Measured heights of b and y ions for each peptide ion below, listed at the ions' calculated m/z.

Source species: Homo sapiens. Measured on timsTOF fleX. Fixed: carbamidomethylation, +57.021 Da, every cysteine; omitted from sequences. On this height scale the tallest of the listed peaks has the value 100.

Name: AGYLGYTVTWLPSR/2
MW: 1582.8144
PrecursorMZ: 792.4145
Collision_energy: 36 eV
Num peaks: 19
292.129 83 b3
359.204 100 y3
405.213 13 b4
462.235 51 b5
472.288 62 y4
625.298 51 b6
658.367 47 y5
726.346 28 b7
759.415 91 y6
825.414 30 b8
858.483 59 y7
926.462 17 b9
959.531 81 y8
1112.541 15 b10
1122.594 34 y9
1179.616 75 y10
1225.625 23 b11
1292.700 18 y11
1322.678 13 b12

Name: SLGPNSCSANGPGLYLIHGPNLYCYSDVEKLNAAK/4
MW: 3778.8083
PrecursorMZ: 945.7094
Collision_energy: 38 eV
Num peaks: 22
403.230 46 y4
469.241 32 b5
494.277 60 y9^2
556.273 27 b6
716.303 19 b7
773.452 40 y7
803.335 71 b8
874.372 36 b9
919.946 57 b18^2
942.962 75 y16^2
971.472 64 y17^2
987.547 41 y9
988.415 46 b10
1040.002 100 y18^2
1045.437 61 b11
1054.005 44 b21^2
1153.086 46 y20^2
1192.079 54 b23^2
1199.511 46 b13
1234.618 46 y21^2
1237.642 21 y11
1353.626 66 b25^2

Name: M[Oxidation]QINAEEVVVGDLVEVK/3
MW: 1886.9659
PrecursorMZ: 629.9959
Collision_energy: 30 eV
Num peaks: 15
375.224 50 y3
389.185 40 b3
429.750 42 y8^2
474.292 43 y4
574.265 65 b5
587.376 49 y5
702.403 26 y6
703.308 25 b6
759.425 100 y7
832.351 64 b7
858.493 60 y8
931.419 37 b8
957.562 33 y9
1030.487 41 b9
1056.630 45 y10

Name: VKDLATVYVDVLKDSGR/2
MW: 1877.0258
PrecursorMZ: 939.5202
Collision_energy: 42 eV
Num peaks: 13
319.172 79 y3
343.198 81 b3
434.199 67 y4
527.319 65 b5
675.378 81 y6
727.435 100 b7
774.447 99 y7
890.498 15 b8
988.542 76 y9
989.567 63 b9
1151.605 19 y10
1250.674 15 y11
1351.722 86 y12

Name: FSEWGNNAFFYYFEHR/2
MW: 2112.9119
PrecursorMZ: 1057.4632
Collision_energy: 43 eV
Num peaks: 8
441.220 39 y3
550.230 45 b4
588.289 100 y4
751.352 27 y5
906.374 95 b8
914.416 64 y6
1053.443 62 b9
1061.484 47 y7

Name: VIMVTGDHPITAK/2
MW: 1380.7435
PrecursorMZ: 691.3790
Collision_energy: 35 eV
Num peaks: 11
443.269 88 b4
529.334 25 y5
544.316 100 b5
666.393 48 y6
716.365 62 b7
781.420 54 y7
838.442 55 y8
939.489 80 y9
1038.558 62 y10
1063.560 21 b10
1169.598 49 y11

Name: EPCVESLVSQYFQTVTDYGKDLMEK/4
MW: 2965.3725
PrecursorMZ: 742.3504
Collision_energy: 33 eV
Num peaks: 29
407.196 25 y3
486.202 31 b4
492.247 46 y8^2
520.280 21 y4
600.284 43 y10^2
615.244 16 b5
635.307 28 y5
649.818 28 y11^2
700.342 24 y12^2
702.276 31 b6
763.402 32 y6
764.372 79 y13^2
815.360 93 b7
820.423 24 y7
837.906 100 y14^2
914.429 53 b8
919.438 70 y15^2
983.467 45 y16^2
983.487 19 y8
1001.461 13 b9
1026.983 54 y17^2
1076.517 10 y18^2
1098.514 16 y9
1129.519 7 b10
1133.059 29 y19^2
1199.561 7 y10
1292.583 19 b11
1298.630 15 y11
1399.677 8 y12

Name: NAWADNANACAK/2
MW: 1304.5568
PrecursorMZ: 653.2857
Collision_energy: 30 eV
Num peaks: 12
372.167 34 b3
443.204 49 b4
558.231 61 b5
563.261 95 y5
634.298 39 y6
743.311 22 b7
748.341 33 y7
857.354 35 b8
863.368 100 y8
934.405 79 y9
1088.421 39 b10
1120.484 39 y10

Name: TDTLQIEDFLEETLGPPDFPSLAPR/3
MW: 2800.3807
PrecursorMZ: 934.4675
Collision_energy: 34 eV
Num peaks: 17
272.166 61 y5^2
343.209 59 y3
548.793 100 y10^2
577.304 96 y11^2
633.846 53 y12^2
640.378 12 y6
672.356 39 b6
787.446 54 y7
801.399 39 b7
813.412 50 y15^2
869.954 44 y16^2
1063.494 36 b9
1065.523 22 y19^2
1096.579 48 y10
1122.065 69 y20^2
1153.600 33 y11
1176.578 10 b10

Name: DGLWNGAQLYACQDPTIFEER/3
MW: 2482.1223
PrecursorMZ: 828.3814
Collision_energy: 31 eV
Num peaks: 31
286.140 29 b3
304.162 73 y2
433.204 51 y3
446.232 82 y7^2
472.219 58 b4
567.775 80 y9^2
580.273 84 y4
586.262 10 b5
643.283 58 b6
647.790 88 y10^2
683.309 71 y11^2
693.357 57 y5
714.321 50 b7
764.840 78 y12^2
794.404 39 y6
821.383 100 y13^2
842.379 48 b8
885.412 63 y14^2
891.457 60 y7
920.930 35 y15^2
949.441 43 y16^2
955.463 8 b9
1006.463 50 y17^2
1006.484 13 y8
1099.502 52 y18^2
1118.526 53 b10
1134.543 59 y9
1184.555 86 y20^2
1189.564 28 b11
1294.573 8 y10
1365.610 63 y11

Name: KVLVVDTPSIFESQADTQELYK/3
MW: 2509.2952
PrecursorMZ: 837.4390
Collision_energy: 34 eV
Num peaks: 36
310.176 34 y2
341.255 35 b3
423.260 39 y3
440.323 31 b4
484.240 59 y8^2
526.821 5 b10^2
539.392 74 b5
552.303 34 y4
591.786 54 y10^2
600.355 49 b11^2
654.419 5 b6
656.307 87 y11^2
664.877 54 b12^2
680.361 34 y5
708.393 33 b13^2
729.841 27 y12^2
755.466 36 b7
772.422 31 b14^2
781.409 46 y6
807.940 100 b15^2
865.454 56 b16^2
878.425 25 y15^2
896.436 58 y7
915.978 35 b17^2
939.551 23 b9
967.473 23 y8
980.007 32 b18^2
1035.997 31 y18^2
1052.635 17 b10
1095.532 37 y9
1101.070 39 b20^2
1182.564 48 y10
1182.602 33 b21^2
1199.703 6 b11
1328.746 15 b12
1415.778 6 b13

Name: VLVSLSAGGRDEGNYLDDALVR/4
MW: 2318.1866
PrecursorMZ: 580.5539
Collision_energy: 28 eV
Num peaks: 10
274.187 48 y2
312.228 68 b3
387.271 6 y3
458.309 24 y4
573.336 50 y5
678.349 46 b14^2
688.362 100 y6
759.881 53 b15^2
801.446 27 y7
860.916 35 y16^2

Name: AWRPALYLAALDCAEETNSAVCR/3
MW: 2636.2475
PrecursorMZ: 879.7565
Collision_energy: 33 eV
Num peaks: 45
335.150 56 y2
404.193 48 y7^2
414.225 37 b3
429.735 52 b7^2
434.218 47 y3
486.277 58 b8^2
505.255 28 y4
521.795 63 b9^2
557.314 100 b10^2
568.754 60 y10^2
592.287 38 y5
613.856 26 b11^2
648.769 49 y11^2
671.369 47 b12^2
695.399 6 b6
706.282 69 y12^2
706.330 78 y6
751.385 57 b13^2
762.825 42 y13^2
786.903 47 b14^2
798.343 43 y14^2
807.378 71 y7
833.862 78 y15^2
851.424 40 b15^2
858.462 59 b7
915.946 60 b16^2
936.420 91 y8
966.470 34 b17^2
971.546 85 b8
971.935 49 y17^2
1023.491 34 b18^2
1042.583 47 b9
1065.463 44 y9
1067.007 75 b19^2
1102.526 82 b20^2
1113.620 32 b10
1136.500 32 y10
1152.060 47 b21^2
1226.704 24 b11
1232.075 31 b22^2
1283.613 10 y22^2
1296.531 25 y11
1341.731 22 b12
1411.558 17 y12
1524.642 34 y13

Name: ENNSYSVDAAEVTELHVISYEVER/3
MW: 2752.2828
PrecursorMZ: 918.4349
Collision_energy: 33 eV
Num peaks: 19
244.093 38 b2
358.136 57 b3
445.168 83 b4
608.231 44 b5
622.835 44 y10^2
737.880 36 y12^2
782.368 20 y6
794.332 44 b7
851.936 33 y14^2
887.455 53 y15^2
895.452 28 y7
909.358 23 b8
922.973 40 y16^2
980.487 39 y17^2
1030.021 18 y18^2
1051.433 45 b10
1073.537 100 y19^2
1155.068 45 y20^2
1255.606 26 y22^2